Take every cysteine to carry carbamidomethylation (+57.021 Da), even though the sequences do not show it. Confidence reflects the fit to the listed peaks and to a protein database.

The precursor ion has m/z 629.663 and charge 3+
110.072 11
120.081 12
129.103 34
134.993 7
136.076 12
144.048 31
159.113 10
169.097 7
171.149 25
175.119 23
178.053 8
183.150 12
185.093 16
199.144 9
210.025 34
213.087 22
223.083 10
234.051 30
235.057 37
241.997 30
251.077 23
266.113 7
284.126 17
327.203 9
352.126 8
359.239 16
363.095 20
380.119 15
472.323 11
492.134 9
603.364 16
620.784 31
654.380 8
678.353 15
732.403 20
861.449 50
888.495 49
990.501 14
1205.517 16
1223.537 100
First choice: DPAFQNPTKPIGPVYSR (90%)
Modified residues: none
Elemental formula: C86H131N23O25
Calculated mass: 1885.9686 Da
Intensity explained: 22%
Cleavages seen: 5 of 16
Observed mass: 1885.967 Da
Residues whose order the peaks leave open: D1-P2, F4-K9, P10-I11, G12-S16
Peak identities:
110.072 11 n/a
120.081 12 imm. F
129.103 34 n/a
134.993 7 n/a
136.076 12 imm. Y
144.048 31 n/a
159.113 10 n/a
169.097 7 n/a
171.149 25 n/a
175.119 23 y(1)
178.053 8 n/a
183.150 12 n/a
185.093 16 a(2)
199.144 9 n/a
210.025 34 n/a
213.087 22 b(2)
223.083 10 n/a
234.051 30 n/a
235.057 37 n/a
241.997 30 n/a
251.077 23 n/a
266.113 7 b(3)-H2O
284.126 17 b(3)
327.203 9 internal PTK
352.126 8 n/a
359.239 16 n/a
363.095 20 n/a
380.119 15 n/a
472.323 11 n/a
492.134 9 n/a
603.364 16 n/a
620.784 31 n/a
654.380 8 n/a
678.353 15 y(6)
732.403 20 n/a
861.449 50 n/a
888.495 49 y(8)
990.501 14 n/a
1205.517 16 n/a
1223.537 100 n/a

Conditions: Peptides were produced with trypsin as the protease. Instrument for these spectra: Orbitrap Fusion. The peak lists were processed by MaxQuant, which moves fragments of known charge to their 1+ m/z.